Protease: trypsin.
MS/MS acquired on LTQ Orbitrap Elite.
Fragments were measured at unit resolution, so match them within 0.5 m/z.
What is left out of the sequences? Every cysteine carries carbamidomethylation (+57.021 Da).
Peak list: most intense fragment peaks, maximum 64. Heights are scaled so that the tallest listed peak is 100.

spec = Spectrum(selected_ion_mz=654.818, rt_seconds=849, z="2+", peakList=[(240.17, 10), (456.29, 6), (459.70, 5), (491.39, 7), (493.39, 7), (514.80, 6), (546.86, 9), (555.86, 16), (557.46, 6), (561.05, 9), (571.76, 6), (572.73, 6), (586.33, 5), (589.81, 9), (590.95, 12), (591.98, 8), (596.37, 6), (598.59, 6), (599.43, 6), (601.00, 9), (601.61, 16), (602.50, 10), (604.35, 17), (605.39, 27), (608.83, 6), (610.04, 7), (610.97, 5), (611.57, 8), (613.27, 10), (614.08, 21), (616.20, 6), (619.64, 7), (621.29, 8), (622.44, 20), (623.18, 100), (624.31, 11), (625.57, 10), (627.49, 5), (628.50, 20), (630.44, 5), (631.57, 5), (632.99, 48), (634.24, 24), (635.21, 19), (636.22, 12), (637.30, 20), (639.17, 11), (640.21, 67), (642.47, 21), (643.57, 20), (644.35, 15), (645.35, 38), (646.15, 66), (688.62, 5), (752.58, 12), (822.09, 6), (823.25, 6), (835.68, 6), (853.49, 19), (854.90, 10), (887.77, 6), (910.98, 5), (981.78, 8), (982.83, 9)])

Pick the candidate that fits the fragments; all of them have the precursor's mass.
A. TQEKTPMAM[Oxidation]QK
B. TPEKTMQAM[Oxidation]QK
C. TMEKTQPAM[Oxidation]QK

The answer is TPEKTMQAM[Oxidation]QK, option B. Matching the b and y ions to the spectrum gives 5 for A, 12 for B and 5 for C.

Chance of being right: 95%
Annotation: y4 at 493.39, y5 at 621.29, y6 at 752.58, y7 at 853.49, y8²⁺ at 491.39, y9²⁺ at 555.86, b4 at 456.29, b5 at 557.46, y10²⁺ or y5-NH3 at 604.35, precursor-H2O²⁺ at 646.15